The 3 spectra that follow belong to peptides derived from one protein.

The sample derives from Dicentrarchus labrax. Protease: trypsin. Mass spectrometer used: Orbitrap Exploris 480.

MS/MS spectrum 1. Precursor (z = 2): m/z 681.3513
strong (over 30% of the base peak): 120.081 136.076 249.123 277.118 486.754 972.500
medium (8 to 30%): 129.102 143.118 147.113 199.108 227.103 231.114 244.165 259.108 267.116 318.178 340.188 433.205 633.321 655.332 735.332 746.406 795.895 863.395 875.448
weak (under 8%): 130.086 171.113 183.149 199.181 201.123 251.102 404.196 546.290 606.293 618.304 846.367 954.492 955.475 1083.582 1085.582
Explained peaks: {"y1+": 147.113, "y3+": 318.178, "y4+": 433.205, "y5+": 546.290, "y6+": 633.321, "y7+": 746.406, "y8+": 875.448, "y9+": 972.500, "y9++": 486.754, "y10+": 1085.582, "b2+": 277.118, "y1-H2O+": 129.102, "y1-NH3+": 130.086, "y9-H2O+": 954.492, "y9-NH3+": 955.475, "b2-H2O+": 259.108, "a2+": 249.123, "internal PE-CO": 199.108, "internal IS": 201.123, "internal PE": 227.103, "internal IPE": 340.188, "internal PEISLD": 655.332, "imm F": 120.081}
Rank 1: EFIPEISLDGNK (confidence 99%)
Probably mixed in: MYYNVEYTIQETTC[Carbamidomethyl]PK [z=3] - y2+ 244.165, y3+ 404.196, y5+ 606.293, y6+ 735.332, y7+ 863.395

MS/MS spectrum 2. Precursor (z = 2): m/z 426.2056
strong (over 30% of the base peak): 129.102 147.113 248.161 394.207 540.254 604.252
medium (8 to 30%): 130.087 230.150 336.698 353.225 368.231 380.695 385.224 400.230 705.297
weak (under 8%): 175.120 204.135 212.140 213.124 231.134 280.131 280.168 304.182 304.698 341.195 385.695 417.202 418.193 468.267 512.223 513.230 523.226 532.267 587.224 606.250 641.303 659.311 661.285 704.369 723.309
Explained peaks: {"y1+": 147.113, "y2+": 248.161, "y6+": 704.369, "b5+": 604.252, "b6+": 705.297, "y1-H2O+": 129.102, "y1-NH3+": 130.087, "y2-H2O+": 230.150, "y2-NH3+": 231.134, "b5-CH4SO+": 540.254, "b5-NH3+": 587.224, "b6-CH4SO+": 641.303, "precursor-CH4SO++": 394.207, "precursor-H2O++": 417.202}
Rank 1: M[Oxidation]NRADTK (confidence 99%)

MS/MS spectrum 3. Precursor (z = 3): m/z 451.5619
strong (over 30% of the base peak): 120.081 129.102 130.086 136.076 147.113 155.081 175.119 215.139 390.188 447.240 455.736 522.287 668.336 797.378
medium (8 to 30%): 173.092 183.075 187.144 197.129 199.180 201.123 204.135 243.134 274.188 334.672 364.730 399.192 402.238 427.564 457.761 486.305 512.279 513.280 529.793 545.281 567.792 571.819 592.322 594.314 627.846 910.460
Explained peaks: {"y1+": 147.113, "y5+": 668.336, "y5++": 334.672, "y6+": 797.378, "y6++": 399.192, "y7+": 910.460, "y7++": 455.736, "y8++": 512.279, "y1-H2O+": 129.102, "y1-NH3+": 130.086, "y6-H2O++": 390.188, "y9-H2O++": 567.792, "b2-H2O+": 183.075, "a2+": 173.092, "imm Y": 136.076}
Rank 1: EAELLESYRDK (confidence 99%)

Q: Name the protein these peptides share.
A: Prothrombin (f2, A0A8C4GZK5).

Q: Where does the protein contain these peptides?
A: EFIPEISLDGNK (247-258), MNRADTK (339-345), EAELLESYRDK (346-356).

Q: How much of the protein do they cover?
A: 5% of the sequence (30 out of 619 residues).